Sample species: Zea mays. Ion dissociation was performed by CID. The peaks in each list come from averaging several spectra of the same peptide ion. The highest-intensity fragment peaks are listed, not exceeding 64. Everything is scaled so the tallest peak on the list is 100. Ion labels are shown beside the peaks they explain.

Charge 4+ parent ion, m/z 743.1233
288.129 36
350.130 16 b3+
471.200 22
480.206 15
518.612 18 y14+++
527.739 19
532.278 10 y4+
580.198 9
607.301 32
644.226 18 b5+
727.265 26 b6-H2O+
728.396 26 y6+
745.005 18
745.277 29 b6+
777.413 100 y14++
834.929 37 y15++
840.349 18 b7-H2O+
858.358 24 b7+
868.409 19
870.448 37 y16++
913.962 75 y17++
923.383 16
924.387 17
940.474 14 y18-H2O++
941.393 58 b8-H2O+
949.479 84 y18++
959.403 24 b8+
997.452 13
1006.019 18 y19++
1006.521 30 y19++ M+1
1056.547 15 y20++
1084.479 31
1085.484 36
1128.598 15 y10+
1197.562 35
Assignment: FSDMYTLTIASADPQSISANKPVHFTK (99%)
Formula: C133H205N33O42S; Matched intensity: 68%